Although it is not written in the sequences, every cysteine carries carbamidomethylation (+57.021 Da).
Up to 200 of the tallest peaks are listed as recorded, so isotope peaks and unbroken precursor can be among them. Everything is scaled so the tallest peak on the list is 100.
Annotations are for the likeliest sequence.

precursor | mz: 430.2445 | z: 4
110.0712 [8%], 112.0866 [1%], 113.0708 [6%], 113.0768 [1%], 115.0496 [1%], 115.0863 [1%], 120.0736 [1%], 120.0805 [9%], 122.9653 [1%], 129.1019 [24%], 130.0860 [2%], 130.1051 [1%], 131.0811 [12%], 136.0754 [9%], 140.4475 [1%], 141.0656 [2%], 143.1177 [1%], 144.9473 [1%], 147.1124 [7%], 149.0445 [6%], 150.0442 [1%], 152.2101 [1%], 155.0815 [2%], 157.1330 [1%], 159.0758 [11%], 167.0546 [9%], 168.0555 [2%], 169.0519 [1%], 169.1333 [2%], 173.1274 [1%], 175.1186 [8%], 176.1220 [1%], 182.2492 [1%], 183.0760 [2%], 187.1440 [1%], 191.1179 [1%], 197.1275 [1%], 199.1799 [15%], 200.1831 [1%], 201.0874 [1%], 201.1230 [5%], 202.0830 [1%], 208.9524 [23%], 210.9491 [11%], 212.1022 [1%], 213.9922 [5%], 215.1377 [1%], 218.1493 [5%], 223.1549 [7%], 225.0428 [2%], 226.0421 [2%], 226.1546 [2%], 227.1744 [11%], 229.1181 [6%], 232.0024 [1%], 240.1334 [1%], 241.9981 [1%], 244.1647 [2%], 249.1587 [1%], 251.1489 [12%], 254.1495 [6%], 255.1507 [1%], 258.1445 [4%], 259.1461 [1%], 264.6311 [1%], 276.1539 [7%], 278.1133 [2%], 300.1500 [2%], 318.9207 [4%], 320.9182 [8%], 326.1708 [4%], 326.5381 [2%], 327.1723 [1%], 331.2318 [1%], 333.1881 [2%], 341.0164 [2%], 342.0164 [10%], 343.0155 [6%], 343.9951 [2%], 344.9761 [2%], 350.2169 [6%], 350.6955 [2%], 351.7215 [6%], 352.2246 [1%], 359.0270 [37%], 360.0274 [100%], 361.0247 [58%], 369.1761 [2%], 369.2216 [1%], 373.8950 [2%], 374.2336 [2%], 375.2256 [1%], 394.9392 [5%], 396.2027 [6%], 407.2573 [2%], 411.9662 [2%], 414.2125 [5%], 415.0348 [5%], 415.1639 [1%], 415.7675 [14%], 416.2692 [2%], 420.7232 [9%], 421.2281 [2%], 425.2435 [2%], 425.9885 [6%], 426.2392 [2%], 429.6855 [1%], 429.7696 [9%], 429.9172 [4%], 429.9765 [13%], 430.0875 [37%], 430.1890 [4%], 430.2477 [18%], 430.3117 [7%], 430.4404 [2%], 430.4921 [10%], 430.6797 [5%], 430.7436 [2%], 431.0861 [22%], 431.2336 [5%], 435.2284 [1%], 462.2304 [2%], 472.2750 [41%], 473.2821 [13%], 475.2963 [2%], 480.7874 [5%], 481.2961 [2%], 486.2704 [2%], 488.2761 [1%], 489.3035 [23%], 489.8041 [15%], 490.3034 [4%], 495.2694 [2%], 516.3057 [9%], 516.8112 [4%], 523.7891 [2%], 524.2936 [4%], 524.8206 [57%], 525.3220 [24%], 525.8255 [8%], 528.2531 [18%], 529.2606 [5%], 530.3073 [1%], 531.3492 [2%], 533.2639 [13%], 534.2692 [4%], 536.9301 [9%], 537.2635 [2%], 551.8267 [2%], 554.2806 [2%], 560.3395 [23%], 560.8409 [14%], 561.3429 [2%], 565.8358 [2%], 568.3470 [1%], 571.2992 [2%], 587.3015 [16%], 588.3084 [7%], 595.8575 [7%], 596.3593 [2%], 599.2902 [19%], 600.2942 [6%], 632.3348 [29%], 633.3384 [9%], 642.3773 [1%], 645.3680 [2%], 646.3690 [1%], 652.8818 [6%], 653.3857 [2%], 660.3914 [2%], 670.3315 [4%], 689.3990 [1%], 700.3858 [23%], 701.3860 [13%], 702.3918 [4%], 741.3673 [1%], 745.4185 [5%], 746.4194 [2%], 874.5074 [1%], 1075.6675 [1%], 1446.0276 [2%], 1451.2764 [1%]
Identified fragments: 524.8206 (y9++), 525.3220 (y9++ 13C), 489.3035 (y8++), 560.3395 (y10++), 599.2902 (b5), 430.2477 (precursor++++), 528.2531 (b4), 489.8041 (y8++ 13C), 560.8409 (y10++ 13C), 415.7675 (y7++), 251.1489 (b2), 136.0754 (Imm-Y), 516.3057 (y9-NH3++), 120.0805 (Imm-F), 175.1186 (y1), 110.0712 (Imm-H), 525.8255 (y9++ 13C2), 595.8575 (y11++), 223.1549 (a2), 600.2942 (b5 13C), 652.8818 (y12++), 425.9885 (precursor-NH3++++), 351.7215 (y6++), 396.2027 (b3-H2O), 350.2169 (y9+++), 414.2125 (b3), 529.2606 (b4 13C), 480.7874 (y8-NH3++), 490.3034 (y8++ 13C2), 516.8112 (y9-NH3++ 13C), 670.3315 (b6), 326.5381 (y8+++), 561.3429 (y10++ 13C2), 373.8950 (y10+++), 571.2992 (a5), 416.2692 (y7++ 13C), 475.2963 (y4), 462.2304 (int LYNA), 551.8267 (y10-NH3++), 407.2573 (y7-NH3++), 596.3593 (y11++ 13C), 300.1500 (b5++), 653.3857 (y12++ 13C), 426.2392 (precursor-NH3++++ 13C), 352.2246 (y6++ 13C), 264.6311 (b4++), 741.3673 (b7), 112.0866 (Imm-R-NH3), 176.1220 (y1 13C)
Peptide: HLYNAAAFKARTKAR, near certain, 99%
Modifications: none | Elemental formula: C77H124N26O19 | Monoisotopic mass: 1716.9536 Da | Precursor error: -2.7 ppm | Observed mass: 1716.949 Da | Order taken from the database: H1-L2, A10-R11, T12-A14

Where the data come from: Species: Homo sapiens. Protease for the digest: trypsin. Fragmentation technique: HCD.